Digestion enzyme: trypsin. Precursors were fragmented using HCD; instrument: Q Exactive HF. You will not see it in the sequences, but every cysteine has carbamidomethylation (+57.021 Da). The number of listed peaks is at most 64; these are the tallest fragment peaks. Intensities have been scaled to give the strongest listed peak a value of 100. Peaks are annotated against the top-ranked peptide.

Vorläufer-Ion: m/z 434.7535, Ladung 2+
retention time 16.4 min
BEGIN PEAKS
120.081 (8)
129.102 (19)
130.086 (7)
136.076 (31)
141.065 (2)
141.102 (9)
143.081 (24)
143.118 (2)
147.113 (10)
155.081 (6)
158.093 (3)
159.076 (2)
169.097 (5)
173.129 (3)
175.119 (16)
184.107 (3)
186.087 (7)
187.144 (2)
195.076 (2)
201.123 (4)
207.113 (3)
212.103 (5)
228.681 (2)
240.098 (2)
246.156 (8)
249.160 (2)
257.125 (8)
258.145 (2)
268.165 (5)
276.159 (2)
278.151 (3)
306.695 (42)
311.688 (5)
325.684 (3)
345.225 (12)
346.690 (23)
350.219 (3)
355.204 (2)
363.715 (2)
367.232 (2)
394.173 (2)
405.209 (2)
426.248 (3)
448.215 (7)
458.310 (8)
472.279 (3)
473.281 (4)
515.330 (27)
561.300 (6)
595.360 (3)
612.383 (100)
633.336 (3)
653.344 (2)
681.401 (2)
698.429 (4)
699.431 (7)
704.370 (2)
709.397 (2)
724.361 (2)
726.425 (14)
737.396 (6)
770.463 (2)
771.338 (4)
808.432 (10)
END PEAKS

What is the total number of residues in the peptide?
It has 9 residues.

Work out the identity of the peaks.
m/z 175.12: y1
m/z 246.16: y2
m/z 345.23: y3
m/z 458.31: y4
m/z 515.33: y5
m/z 612.38: y6
m/z 306.70: y6²⁺
m/z 726.43: y7
m/z 363.72: y7²⁺
m/z 143.08: b2
m/z 257.13: b3
m/z 158.09: y1-NH3
m/z 595.36: y6-NH3
m/z 709.40: y7-NH3
m/z 355.20: y7-NH3²⁺
m/z 240.10: b3-NH3
m/z 394.17: b5-NH3
m/z 155.08: PG internal
m/z 184.11: NP-CO internal
m/z 186.09: AN internal
m/z 212.10: NP internal
m/z 268.17: PGI internal
m/z 367.23: PGIV internal

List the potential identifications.
AANPGIVAR
Reliability: 0.99